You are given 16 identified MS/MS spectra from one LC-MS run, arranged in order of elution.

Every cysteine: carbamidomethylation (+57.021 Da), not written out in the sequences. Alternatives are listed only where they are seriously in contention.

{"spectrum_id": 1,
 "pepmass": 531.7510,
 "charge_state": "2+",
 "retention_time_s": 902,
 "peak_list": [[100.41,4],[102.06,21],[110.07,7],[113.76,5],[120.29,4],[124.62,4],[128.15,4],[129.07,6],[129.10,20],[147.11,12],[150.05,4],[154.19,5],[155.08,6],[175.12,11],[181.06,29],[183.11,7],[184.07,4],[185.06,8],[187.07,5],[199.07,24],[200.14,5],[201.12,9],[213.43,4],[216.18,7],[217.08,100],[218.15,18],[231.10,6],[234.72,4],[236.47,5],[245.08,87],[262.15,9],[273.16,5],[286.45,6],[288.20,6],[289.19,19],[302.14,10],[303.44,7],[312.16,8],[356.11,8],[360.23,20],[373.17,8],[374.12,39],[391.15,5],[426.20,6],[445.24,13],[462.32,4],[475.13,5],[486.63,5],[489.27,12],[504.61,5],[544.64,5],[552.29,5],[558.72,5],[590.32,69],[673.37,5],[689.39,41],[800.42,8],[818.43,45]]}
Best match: DEEVTEAAAK, firm, 99%
Intensity explained: 68% | Backbone bonds with an ion: 8 of 9
Marked peaks: a(2) at 217.08, b(2) at 245.08, y(6) at 590.32, y(8) at 818.43, y(7) at 689.39, b(3) at 374.12, immonium E at 102.06, y(4) at 360.23, y(1)-H2O at 129.10, y(3) at 289.19, y(2) at 218.15, y(5) at 489.27, y(1) at 147.11, int(TEA) at 302.14, y(2)-NH3 at 201.12, int(TEAA) at 373.17, y(8)-H2O at 800.42, b(3)-H2O at 356.11, int(TE) at 231.10, y(2)-H2O at 200.14

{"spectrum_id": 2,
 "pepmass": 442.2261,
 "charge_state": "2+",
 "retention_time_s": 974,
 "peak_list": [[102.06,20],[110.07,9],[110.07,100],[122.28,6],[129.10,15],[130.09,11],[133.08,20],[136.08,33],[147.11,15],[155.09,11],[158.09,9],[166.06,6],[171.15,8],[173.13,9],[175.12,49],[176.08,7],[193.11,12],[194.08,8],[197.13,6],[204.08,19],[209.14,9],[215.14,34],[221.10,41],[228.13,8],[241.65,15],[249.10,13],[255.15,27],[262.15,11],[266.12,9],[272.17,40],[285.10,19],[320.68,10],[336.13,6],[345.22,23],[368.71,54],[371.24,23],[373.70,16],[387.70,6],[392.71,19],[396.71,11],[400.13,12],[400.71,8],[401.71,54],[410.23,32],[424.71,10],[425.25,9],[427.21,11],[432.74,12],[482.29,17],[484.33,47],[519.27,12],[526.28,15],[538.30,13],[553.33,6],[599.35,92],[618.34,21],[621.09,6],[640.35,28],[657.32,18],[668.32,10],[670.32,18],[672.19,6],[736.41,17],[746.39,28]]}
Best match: M[Oxidation]HDIVPR, firm, 99%
Intensity explained: 45% | Backbone bonds with an ion: 6 of 6
Marked peaks: immonium H at 110.07, y(5) at 599.35, y(6)++ at 368.71, y(1) at 175.12, y(4) at 484.33, b(2)-CH4SO at 221.10, y(2) at 272.17, p-CH4SO++ at 410.23, y(2)-NH3 at 255.15, y(3) at 371.24, b(2) at 285.10, y(6) at 736.41, b(3) at 400.13, y(1)-NH3 at 158.09, b(3)-CH4SO at 336.13

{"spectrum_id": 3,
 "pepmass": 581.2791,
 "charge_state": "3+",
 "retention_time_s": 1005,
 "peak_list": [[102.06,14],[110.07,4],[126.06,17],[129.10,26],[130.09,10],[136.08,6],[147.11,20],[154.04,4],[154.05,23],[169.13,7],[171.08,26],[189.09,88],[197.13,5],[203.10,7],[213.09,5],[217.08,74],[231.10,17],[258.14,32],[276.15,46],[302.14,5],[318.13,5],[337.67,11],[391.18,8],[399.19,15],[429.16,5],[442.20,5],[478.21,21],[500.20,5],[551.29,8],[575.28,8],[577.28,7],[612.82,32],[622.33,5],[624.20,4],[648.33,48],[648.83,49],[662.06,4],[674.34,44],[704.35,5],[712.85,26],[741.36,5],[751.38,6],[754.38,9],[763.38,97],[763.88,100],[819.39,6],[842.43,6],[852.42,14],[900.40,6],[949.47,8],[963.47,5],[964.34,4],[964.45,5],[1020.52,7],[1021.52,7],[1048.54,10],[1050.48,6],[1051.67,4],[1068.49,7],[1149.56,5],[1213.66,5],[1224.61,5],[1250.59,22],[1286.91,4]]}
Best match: SETEAPREPAPVSDEK, firm, 99%
Intensity explained: 79% | Backbone bonds with an ion: 11 of 15
Marked peaks: y(14)++ isotope at 763.88, y(14)++ at 763.38, a(2) at 189.09, b(2) at 217.08, y(12)++ isotope at 648.83, y(12)++ at 648.33, y(2) at 276.15, y(6) at 674.34, y(11)++ at 612.82, y(2)-H2O at 258.14, y(13)++ at 712.85, y(1)-H2O at 129.10, y(4) at 478.21, y(1) at 147.11, y(4)-NH3++ at 231.10, int(TEAP) at 399.19, immonium E at 102.06, y(6)++ at 337.67, y(1)-NH3 at 130.09, y(14)-H2O++ at 754.38, p-H2O+++ at 575.28, y(3) at 391.18, int(PREPA) at 551.29, int(PV-CO) at 169.13, y(5) at 577.28, b(10) at 1068.49, b(10)-H2O at 1050.48, y(15)-NH3++ at 819.39, y(8) at 842.43, b(8) at 900.40, b(5)-H2O at 500.20, b(3) at 318.13, int(PV) at 197.13, int(TEA) at 302.14, b(4)-H2O at 429.16, y(11) at 1224.61

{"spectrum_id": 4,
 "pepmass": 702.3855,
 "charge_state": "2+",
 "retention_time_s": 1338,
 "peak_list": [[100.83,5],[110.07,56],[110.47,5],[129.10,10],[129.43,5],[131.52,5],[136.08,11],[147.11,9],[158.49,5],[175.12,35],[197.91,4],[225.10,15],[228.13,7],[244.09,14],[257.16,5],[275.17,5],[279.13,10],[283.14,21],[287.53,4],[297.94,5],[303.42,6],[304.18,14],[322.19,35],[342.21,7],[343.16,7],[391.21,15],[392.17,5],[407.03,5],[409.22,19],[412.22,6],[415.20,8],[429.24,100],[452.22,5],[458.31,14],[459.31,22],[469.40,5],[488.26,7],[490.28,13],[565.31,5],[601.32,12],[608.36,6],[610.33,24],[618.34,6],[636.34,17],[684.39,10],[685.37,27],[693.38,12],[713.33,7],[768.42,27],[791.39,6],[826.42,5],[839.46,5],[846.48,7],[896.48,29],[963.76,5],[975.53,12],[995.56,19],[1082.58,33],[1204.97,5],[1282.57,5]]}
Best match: ALHSVGAPLEPGQK, firm, 99%
Intensity explained: 67% | Backbone bonds with an ion: 10 of 13
Marked peaks: y(4) at 429.24, immonium H at 110.07, b(3) at 322.19, y(11) at 1082.58, y(9) at 896.48, y(7) at 768.42, y(12)++ at 610.33, int(PGQ) at 283.14, y(10) at 995.56, b(4) at 409.22, b(7) at 636.34, b(4)-H2O at 391.21, int(HS) at 225.10, b(3)-H2O at 304.18, b(5)-H2O at 490.28, y(12)-H2O++ at 601.32, p-H2O++ at 693.38, b(10) at 975.53, y(1)-H2O at 129.10, y(1) at 147.11, b(9) at 846.48, int(VGA) at 228.13, b(10)++ at 488.26, b(7)-H2O at 618.34, y(4)-NH3 at 412.22, b(6) at 565.31, y(2)-H2O at 257.16, y(2) at 275.17, y(8) at 839.46

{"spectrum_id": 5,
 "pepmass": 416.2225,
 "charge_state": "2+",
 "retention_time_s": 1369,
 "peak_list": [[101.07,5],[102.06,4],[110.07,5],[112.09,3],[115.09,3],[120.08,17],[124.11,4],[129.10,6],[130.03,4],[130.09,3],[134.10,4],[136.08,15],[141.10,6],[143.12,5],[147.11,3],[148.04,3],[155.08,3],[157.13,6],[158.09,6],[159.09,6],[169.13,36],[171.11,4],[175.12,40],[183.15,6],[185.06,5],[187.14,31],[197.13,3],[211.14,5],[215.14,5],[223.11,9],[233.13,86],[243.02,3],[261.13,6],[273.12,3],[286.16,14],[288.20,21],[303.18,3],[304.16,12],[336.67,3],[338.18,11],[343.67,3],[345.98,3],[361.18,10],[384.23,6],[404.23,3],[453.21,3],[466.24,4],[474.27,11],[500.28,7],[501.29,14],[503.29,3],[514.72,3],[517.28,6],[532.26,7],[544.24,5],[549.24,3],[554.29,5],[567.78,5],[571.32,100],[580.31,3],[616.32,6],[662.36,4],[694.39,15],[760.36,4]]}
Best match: M[Oxidation]LPLADR, firm, 98%
Intensity explained: 47% | Backbone bonds with an ion: 4 of 6
Marked peaks: y(5) at 571.32, a(2) at 233.13, y(1) at 175.12, y(5)++ at 286.16, y(4) at 474.27, y(3) at 361.18, p-CH4SO++ at 384.23, int(LP-CO) at 183.15, b(2) at 261.13, y(1)-NH3 at 158.09, int(LP) at 211.14, y(5)-NH3 at 554.29, immonium R-NH3 at 112.09, b(2)-CH4SO at 197.13, y(2)-NH3 at 273.12

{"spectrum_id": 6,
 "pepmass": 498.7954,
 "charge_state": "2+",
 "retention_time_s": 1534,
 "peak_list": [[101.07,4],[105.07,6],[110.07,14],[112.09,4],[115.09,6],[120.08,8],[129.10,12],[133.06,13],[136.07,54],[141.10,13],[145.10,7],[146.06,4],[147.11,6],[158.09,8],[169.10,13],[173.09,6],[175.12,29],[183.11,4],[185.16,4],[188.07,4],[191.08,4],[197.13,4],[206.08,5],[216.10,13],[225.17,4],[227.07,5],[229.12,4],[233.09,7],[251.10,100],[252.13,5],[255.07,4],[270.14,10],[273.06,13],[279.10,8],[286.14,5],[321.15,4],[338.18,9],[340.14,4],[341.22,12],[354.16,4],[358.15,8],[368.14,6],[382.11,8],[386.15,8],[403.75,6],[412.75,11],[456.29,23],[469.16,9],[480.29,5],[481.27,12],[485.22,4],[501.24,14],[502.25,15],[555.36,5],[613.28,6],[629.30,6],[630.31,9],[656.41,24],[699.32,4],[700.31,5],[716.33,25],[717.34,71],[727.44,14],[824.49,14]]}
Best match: TAPATVPLAR, firm, 99%
Intensity explained: 22% | Backbone bonds with an ion: 6 of 9
Marked peaks: y(1) at 175.12, y(6) at 656.41, y(4) at 456.29, y(8) at 824.49, y(7) at 727.44, y(8)++ at 412.75, b(3) at 270.14, y(1)-NH3 at 158.09, a(2) at 145.10, y(8)-H2O++ at 403.75, b(2) at 173.09, y(5) at 555.36, b(3)-H2O at 252.13, immonium R-NH3 at 112.09

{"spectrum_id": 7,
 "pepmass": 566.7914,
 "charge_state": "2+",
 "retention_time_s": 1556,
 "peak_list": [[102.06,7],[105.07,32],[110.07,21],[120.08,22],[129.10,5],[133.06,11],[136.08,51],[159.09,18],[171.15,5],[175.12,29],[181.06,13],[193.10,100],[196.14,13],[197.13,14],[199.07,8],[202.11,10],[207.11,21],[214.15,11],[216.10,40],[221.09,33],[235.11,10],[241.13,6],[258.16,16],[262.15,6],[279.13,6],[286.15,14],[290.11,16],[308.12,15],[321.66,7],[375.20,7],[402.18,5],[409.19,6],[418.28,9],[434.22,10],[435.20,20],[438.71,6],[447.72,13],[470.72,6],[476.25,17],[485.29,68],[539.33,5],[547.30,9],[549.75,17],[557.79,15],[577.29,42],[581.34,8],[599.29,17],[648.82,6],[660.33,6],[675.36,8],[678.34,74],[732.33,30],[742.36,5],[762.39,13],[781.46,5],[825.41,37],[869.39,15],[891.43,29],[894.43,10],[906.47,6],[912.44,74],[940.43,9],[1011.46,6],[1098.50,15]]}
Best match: QIESQLMQR, good, 90%
Intensity explained: 12% | Backbone bonds with an ion: 6 of 8
Marked peaks: y(1) at 175.12, y(7) at 891.43, p-H2O++ at 557.79, y(2)-NH3 at 286.15, y(6) at 762.39, a(2) at 214.15, y(3) at 434.22, y(4) at 547.30, y(5) at 675.36, immonium E at 102.06
Likely co-fragmented peptide: GYSFTTTAER (2+, m/z 566.77): b(2) at 221.09, b(3) at 308.12, y(3) at 375.20, y(4) at 476.25, y(5) at 577.29, y(6) at 678.34, y(7) at 825.41, y(8) at 912.44

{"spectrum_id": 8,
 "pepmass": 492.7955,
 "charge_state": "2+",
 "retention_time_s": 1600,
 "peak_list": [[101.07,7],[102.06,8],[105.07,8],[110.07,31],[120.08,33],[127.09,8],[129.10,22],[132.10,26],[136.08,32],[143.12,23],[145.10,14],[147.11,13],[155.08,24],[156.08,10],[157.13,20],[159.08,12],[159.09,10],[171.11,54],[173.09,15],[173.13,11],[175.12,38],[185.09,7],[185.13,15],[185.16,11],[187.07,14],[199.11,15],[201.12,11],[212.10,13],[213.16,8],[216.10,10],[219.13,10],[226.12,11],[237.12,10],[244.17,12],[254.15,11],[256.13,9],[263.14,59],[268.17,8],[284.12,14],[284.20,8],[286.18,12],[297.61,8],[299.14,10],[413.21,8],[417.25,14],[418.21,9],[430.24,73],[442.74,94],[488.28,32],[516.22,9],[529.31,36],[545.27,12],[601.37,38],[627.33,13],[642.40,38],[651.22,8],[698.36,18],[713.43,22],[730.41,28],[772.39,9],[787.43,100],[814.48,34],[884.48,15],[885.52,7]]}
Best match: VATALVPGTR, firm, 99%
Intensity explained: 29% | Backbone bonds with an ion: 7 of 9
Marked peaks: y(4) at 430.24, b(2) at 171.11, y(6) at 642.40, y(1) at 175.12, y(5) at 529.31, y(8) at 814.48, a(2) at 143.12, y(7) at 713.43, int(TAL) at 286.18, a(3) at 244.17, b(3)-H2O at 254.15, y(4)-NH3 at 413.21, int(ALV) at 284.20, int(TAL-H2O) at 268.17, y(9) at 885.52
Likely co-fragmented peptide: TPGELAIER (2+, m/z 493.27): b(2) at 199.11, b(3) at 256.13, y(3) at 417.25, y(4) at 488.28, y(5) at 601.37, y(6) at 730.41, y(7) at 787.43, y(8) at 884.48

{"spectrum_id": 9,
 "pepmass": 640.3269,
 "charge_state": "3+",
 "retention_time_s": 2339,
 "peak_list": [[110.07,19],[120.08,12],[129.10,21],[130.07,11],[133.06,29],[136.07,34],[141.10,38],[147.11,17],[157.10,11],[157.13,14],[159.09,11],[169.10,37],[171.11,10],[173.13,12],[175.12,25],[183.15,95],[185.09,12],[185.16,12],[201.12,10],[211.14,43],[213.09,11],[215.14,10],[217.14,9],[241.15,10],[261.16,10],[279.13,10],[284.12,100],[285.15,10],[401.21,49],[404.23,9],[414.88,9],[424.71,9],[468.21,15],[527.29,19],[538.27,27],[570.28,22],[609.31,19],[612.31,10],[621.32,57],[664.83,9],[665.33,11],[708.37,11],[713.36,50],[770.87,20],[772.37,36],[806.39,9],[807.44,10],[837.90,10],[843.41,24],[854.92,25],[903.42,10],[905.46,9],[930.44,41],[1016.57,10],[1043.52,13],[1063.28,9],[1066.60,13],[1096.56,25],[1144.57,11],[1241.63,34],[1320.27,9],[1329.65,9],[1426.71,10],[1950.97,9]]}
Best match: PLPADPSPTLSAYAHPER, firm, 99%
Intensity explained: 71% | Backbone bonds with an ion: 15 of 17
Marked peaks: int(PAD) at 284.12, a(2) at 183.15, y(11)++ at 621.32, y(13)++ at 713.36, y(3) at 401.21, b(2) at 211.14, y(8) at 930.44, int(PA-CO) at 141.10, int(PA) at 169.10, y(6) at 772.37, y(11) at 1241.63, immonium Y at 136.07, y(4) at 538.27, y(16)++ at 854.92, y(1) at 175.12, y(7) at 843.41, y(16)+++ at 570.28, y(14)++ at 770.87, immonium H at 110.07, y(5) at 609.31, int(PADPS) at 468.21, y(9) at 1043.52, int(LS-CO) at 173.13, int(PS) at 185.09, y(10) at 1144.57, int(DP) at 213.09, int(PS-CO) at 157.10, y(12)++ isotope at 665.33, y(11)-H2O++ at 612.31, int(LS) at 201.12, int(TL) at 215.14, y(12)++ at 664.83, y(15)++ at 806.39

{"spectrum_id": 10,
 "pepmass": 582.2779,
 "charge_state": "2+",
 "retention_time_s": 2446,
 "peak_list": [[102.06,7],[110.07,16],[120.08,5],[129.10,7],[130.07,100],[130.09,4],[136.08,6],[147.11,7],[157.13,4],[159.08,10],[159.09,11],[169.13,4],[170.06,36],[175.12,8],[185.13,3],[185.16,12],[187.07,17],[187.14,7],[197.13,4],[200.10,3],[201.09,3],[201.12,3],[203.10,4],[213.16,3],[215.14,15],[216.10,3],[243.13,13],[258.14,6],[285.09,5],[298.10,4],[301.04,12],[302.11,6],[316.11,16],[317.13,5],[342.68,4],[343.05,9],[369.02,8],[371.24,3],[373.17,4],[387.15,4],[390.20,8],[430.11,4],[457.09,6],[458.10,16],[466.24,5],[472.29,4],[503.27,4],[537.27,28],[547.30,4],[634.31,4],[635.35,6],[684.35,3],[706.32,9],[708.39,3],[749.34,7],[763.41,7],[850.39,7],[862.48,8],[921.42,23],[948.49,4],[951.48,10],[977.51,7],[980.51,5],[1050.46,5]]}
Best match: IEATDMAAWR, firm, 99%
Intensity explained: 18% | Backbone bonds with an ion: 7 of 9
Marked peaks: y(8) at 921.42, a(2) at 215.14, b(2) at 243.13, immonium W at 159.09, y(1) at 175.12, y(7) at 850.39, y(6) at 749.34, immonium E at 102.06, y(9) at 1050.46, y(5) at 634.31, y(4) at 503.27
Likely co-fragmented peptide: WDVQYTPVR (2+, m/z 582.30): b(2) at 302.11, y(3) at 371.24, y(4) at 472.29, y(5) at 635.35, y(6) at 763.41, y(7) at 862.48, y(8) at 977.51

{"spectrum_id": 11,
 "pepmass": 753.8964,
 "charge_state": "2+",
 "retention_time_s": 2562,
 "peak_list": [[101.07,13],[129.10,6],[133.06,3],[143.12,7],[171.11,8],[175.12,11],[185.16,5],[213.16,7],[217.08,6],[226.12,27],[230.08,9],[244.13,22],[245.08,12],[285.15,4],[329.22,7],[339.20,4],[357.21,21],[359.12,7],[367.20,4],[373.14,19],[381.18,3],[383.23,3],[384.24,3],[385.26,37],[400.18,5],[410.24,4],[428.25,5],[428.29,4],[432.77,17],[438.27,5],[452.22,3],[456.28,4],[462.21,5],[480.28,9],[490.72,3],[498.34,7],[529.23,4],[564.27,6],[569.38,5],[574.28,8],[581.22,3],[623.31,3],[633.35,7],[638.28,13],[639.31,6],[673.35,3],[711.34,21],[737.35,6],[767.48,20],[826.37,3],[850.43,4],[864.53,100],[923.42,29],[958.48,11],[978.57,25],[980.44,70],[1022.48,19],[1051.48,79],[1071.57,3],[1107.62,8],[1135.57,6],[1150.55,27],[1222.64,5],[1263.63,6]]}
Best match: GLNDENPPTAIPLR, firm, 99%
Intensity explained: 35% | Backbone bonds with an ion: 10 of 13
Marked peaks: y(8) at 864.53, y(3) at 385.26, y(9) at 978.57, y(7) at 767.48, y(8)++ at 432.77, y(1) at 175.12, int(PPTAI) at 480.28, b(2) at 171.11, y(10) at 1107.62, y(4) at 498.34, a(2) at 143.12, int(NDE) at 359.12, y(11) at 1222.64, y(5) at 569.38, b(4) at 400.18, b(3) at 285.15, b(5) at 529.23, int(PPTA) at 367.20, int(PTAI) at 383.23, y(7)++ at 384.24
Likely co-fragmented peptide: GSVLVAGPDFGTGSSR (2+, m/z 753.88): b(3) at 244.13, b(4) at 357.21, b(5) at 456.28, y(6) at 564.27, y(7) at 711.34, y(8) at 826.37, y(9) at 923.42, y(10) at 980.44, y(11) at 1051.48, y(12) at 1150.55, y(13) at 1263.63

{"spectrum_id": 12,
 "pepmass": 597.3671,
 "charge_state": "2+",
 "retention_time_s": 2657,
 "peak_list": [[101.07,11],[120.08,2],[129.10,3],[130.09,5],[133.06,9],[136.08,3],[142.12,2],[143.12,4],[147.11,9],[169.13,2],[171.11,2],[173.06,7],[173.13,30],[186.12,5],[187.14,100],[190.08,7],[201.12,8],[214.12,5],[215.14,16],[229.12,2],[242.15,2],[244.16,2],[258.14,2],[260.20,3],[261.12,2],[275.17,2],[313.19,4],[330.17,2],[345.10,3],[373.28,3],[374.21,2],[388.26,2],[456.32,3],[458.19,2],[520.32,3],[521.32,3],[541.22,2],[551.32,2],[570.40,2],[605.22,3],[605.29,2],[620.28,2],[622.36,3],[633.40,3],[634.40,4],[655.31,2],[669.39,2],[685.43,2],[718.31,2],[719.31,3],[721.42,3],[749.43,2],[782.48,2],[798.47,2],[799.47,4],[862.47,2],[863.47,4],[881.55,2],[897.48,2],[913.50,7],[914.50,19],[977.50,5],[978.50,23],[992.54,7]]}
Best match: NVVVLGPGTIPK, good, 90%
Intensity explained: 10% | Backbone bonds with an ion: 6 of 11
Marked peaks: y(1) at 147.11, b(2) at 214.12, a(2) at 186.12, y(1)-NH3 at 130.09, b(3) at 313.19, y(1)-H2O at 129.10, y(7) at 669.39, y(8) at 782.48, y(9) at 881.55, y(2) at 244.16

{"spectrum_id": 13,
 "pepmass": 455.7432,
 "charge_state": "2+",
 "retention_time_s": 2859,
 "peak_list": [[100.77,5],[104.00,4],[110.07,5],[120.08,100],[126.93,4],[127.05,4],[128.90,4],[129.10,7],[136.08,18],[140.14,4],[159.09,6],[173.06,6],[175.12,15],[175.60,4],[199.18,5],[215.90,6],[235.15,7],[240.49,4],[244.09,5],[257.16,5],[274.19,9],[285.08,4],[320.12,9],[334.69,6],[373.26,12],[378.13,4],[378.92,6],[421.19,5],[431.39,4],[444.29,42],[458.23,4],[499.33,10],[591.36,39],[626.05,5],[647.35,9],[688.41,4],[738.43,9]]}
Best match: GDFFAVVR, firm, 99%
Intensity explained: 62% | Backbone bonds with an ion: 6 of 7
Marked peaks: immonium F at 120.08, y(4) at 444.29, y(5) at 591.36, y(1) at 175.12, y(3) at 373.26, y(6) at 738.43, y(2) at 274.19, b(3) at 320.12, b(2) at 173.06, y(2)-NH3 at 257.16

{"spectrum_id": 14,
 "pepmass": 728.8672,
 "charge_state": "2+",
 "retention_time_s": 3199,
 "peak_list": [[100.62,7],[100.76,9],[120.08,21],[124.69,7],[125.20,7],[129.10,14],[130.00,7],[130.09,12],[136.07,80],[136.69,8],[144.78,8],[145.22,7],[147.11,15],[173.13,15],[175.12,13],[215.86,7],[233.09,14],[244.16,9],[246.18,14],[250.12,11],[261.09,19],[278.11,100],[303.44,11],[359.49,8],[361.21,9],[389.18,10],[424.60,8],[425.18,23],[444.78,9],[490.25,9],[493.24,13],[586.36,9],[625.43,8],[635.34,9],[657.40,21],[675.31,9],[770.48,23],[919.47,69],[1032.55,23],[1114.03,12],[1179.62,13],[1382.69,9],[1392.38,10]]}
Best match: YNFLSTQLEDVK, firm, 99%
Intensity explained: 60% | Backbone bonds with an ion: 7 of 11
Marked peaks: b(2) at 278.11, immonium Y at 136.07, y(8) at 919.47, b(3) at 425.18, y(9) at 1032.55, immonium F at 120.08, b(2)-NH3 at 261.09, y(1) at 147.11, y(2) at 246.18, y(1)-H2O at 129.10, y(10) at 1179.62, y(1)-NH3 at 130.09, a(2) at 250.12, y(4) at 490.25, y(3) at 361.21

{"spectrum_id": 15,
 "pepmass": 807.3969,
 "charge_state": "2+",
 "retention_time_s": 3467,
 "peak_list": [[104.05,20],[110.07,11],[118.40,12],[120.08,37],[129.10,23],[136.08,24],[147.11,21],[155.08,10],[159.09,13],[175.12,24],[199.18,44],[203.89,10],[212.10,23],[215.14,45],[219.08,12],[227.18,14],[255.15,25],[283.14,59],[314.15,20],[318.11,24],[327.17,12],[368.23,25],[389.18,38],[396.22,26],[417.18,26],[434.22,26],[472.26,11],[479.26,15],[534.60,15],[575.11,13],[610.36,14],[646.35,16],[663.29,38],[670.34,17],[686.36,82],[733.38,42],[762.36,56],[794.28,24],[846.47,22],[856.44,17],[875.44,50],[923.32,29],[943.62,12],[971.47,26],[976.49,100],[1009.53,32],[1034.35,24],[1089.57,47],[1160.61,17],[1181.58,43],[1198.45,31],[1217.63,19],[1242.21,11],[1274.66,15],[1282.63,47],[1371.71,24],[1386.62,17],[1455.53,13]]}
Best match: MSLTGDYLSATDALR, firm, 99%
Intensity explained: 19% | Backbone bonds with an ion: 8 of 14
Marked peaks: y(12) at 1282.63, y(11) at 1181.58, y(7) at 733.38, y(9) at 1009.53, y(1) at 175.12, immonium Y at 136.08, y(8) at 846.47, immonium M at 104.05, b(3)-H2O at 314.15, y(6) at 646.35, b(2) at 219.08
Likely co-fragmented peptide: LLDNWDSVTSTFSK (2+, m/z 806.90): y(1) at 147.11, b(2) at 227.18, y(6) at 670.34, y(8) at 856.44, y(9) at 971.47, y(12) at 1386.62

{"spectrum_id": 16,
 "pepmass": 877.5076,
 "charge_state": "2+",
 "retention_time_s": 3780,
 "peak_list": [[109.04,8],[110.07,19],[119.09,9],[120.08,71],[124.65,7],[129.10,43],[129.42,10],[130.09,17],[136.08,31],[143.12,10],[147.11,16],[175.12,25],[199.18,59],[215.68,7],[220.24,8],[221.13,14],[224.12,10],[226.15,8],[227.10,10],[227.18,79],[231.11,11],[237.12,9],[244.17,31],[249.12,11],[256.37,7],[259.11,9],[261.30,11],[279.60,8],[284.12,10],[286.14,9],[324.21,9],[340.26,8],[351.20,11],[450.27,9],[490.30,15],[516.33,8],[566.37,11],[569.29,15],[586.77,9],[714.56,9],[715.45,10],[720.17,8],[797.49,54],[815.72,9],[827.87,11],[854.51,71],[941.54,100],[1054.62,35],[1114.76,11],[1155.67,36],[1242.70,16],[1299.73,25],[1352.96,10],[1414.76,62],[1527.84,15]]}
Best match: ILIDGSTLSGPPLTTLR, firm, 99%
Intensity explained: 53% | Backbone bonds with an ion: 11 of 16
Marked peaks: y(9) at 941.54, b(2) at 227.18, y(8) at 854.51, y(14) at 1414.76, a(2) at 199.18, y(7) at 797.49, y(11) at 1155.67, y(10) at 1054.62, y(1) at 175.12, y(13) at 1299.73, y(12) at 1242.70, y(15) at 1527.84, y(4) at 490.30, int(IDG) at 286.14, b(3) at 340.26

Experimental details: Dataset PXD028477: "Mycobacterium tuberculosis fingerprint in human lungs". The study covers Homo sapiens and Mycobacterium tuberculosis H37Rv. Experimental condition: material: exhaled breath condensate; extract: total protein, trypsin digest. The proteins had been digested by trypsin. Mass spectrometer used: Q Exactive HF-X.